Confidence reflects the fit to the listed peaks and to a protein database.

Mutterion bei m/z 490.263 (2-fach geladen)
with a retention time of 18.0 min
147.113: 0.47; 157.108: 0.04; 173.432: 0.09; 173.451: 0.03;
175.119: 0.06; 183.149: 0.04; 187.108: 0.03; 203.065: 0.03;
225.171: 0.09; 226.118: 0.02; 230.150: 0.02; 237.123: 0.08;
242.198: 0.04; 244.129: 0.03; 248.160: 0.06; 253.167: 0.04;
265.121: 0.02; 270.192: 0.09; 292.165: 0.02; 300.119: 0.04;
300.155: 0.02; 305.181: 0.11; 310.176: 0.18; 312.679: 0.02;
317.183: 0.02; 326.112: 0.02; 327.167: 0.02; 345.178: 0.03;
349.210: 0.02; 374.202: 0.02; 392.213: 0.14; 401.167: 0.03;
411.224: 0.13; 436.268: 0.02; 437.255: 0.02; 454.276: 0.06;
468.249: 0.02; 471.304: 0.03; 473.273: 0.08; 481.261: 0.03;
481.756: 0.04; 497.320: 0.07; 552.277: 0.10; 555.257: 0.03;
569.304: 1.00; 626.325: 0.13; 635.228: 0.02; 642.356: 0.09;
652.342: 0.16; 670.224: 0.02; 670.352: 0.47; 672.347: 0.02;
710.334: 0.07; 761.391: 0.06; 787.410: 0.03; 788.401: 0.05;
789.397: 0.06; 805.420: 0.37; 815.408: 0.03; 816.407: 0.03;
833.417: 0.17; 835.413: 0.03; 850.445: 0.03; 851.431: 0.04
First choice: RLPSDTYK 99%
Modified residues: none
Molecular formula: C43H70N12O14
Calculated mass: 978.5134 Da
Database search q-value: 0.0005
Source protein: DNA gyrase subunit A (gyrA, Q18C90)
Protein positions: 515-522
Species: Clostridioides difficile
Neutral mass: 978.511 Da
Residues the ladder does not order: R1-L2, P3-S4
Ions assigned:
147.113: 0.47 [y1]; 157.108: 0.04 [?]; 173.432: 0.09 [?]; 173.451: 0.03 [?];
175.119: 0.06 [?]; 183.149: 0.04 [?]; 187.108: 0.03 [?]; 203.065: 0.03 [int SD];
225.171: 0.09 [?]; 226.118: 0.02 [?]; 230.150: 0.02 [?]; 237.123: 0.08 [int TY-CO];
242.198: 0.04 [a2]; 244.129: 0.03 [?]; 248.160: 0.06 [?]; 253.167: 0.04 [b2-NH3];
265.121: 0.02 [int TY]; 270.192: 0.09 [b2]; 292.165: 0.02 [y2-H2O]; 300.119: 0.04 [int PSD];
300.155: 0.02 [?]; 305.181: 0.11 [?]; 310.176: 0.18 [y2]; 312.679: 0.02 [?];
317.183: 0.02 [?]; 326.112: 0.02 [?]; 327.167: 0.02 [b6-NH3²⁺]; 345.178: 0.03 [?];
349.210: 0.02 [?]; 374.202: 0.02 [?]; 392.213: 0.14 [?]; 401.167: 0.03 [int PSDT];
411.224: 0.13 [y3]; 436.268: 0.02 [b4-H2O]; 437.255: 0.02 [b4-NH3]; 454.276: 0.06 [b4];
468.249: 0.02 [?]; 471.304: 0.03 [?]; 473.273: 0.08 [?]; 481.261: 0.03 [p-H2O²⁺];
481.756: 0.04 [?]; 497.320: 0.07 [?]; 552.277: 0.10 [b5-NH3]; 555.257: 0.03 [?];
569.304: 1.00 [b5]; 626.325: 0.13 [?]; 635.228: 0.02 [?]; 642.356: 0.09 [a6];
652.342: 0.16 [b6-H2O]; 670.224: 0.02 [?]; 670.352: 0.47 [b6]; 672.347: 0.02 [?];
710.334: 0.07 [y6]; 761.391: 0.06 [?]; 787.410: 0.03 [?]; 788.401: 0.05 [?];
789.397: 0.06 [?]; 805.420: 0.37 [a7]; 815.408: 0.03 [b7-H2O]; 816.407: 0.03 [b7-H2O 13C];
833.417: 0.17 [b7]; 835.413: 0.03 [?]; 850.445: 0.03 [?]; 851.431: 0.04 [?]

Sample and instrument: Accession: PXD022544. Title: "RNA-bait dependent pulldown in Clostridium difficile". The sample under study is from Clostridioides difficile 630. Conditions of this sample: strain: 630; material: cell lysate; extract: RNA-bait pull-down eluate (streptavidin beads). Digestion was done with trypsin. Mass spectrometer: Orbitrap Fusion. Fragmentation method: HCD.